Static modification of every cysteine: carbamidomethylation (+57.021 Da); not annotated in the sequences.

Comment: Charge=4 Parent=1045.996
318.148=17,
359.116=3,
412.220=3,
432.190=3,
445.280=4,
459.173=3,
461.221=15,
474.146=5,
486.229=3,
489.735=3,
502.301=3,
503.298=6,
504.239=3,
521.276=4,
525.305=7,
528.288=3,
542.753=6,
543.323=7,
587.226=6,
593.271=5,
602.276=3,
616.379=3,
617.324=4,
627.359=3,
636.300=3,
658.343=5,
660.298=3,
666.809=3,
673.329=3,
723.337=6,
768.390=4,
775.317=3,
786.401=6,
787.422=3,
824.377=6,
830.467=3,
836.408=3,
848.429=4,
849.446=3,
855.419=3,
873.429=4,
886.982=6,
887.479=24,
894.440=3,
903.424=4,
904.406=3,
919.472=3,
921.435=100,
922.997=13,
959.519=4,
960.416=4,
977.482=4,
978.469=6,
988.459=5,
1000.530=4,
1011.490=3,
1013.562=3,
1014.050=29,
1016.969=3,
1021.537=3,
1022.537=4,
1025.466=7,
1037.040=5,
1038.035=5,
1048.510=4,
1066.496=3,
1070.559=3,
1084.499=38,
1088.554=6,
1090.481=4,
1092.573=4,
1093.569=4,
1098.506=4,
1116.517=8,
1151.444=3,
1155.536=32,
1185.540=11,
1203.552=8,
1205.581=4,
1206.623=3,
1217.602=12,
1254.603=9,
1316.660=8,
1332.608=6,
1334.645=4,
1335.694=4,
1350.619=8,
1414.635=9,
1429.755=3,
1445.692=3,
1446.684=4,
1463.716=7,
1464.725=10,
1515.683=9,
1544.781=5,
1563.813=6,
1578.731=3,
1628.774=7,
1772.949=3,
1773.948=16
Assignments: int TCVA at 432.190, int LDDD at 459.173, y8^2 at 461.221, int DDDQ at 474.146, y4 at 521.276, b6-H2O at 525.305, y9^2 at 542.753, y5 at 636.300, b7 at 658.343, y6 at 723.337, b8-H2O at 768.390, b8 at 786.401, y7 at 824.377, b9-H2O at 855.419, b9 at 873.429, y8-H2O at 903.424, y8-NH3 at 904.406, y8 at 921.435, b10 at 988.459, y9 at 1084.499, b11-H2O at 1098.506, b11 at 1116.517, y10 at 1155.536, b12-H2O at 1185.540, b12 at 1203.552, y11 at 1254.603, b13-H2O at 1332.608, b13 at 1350.619, y12 at 1414.635, b14-H2O at 1445.692, b14-NH3 at 1446.684, b14 at 1463.716, b14+i at 1464.725, y13 at 1515.683, b15 at 1578.731, y14 at 1628.774
Match: ITAGTVDQSDQSFLDDDQIEAGFVLTCVAYPTSDCTIK [highly likely]
Modifications: only the fixed ones
Calculated monoisotopic mass: 4179.9140 Da
Share of listed intensity explained: 53%
Cleavages seen: 20 of 37
Precursor neutral mass: 4179.955 Da

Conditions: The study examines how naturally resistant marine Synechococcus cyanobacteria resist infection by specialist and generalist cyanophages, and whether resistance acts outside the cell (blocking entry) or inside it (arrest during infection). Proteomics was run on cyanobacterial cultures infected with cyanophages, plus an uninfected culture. Sample details: organism: Synechococcus; treatment: cyanophage infection. Cleaved with trypsin. Instrument: Q Exactive; fragmentation: HCD.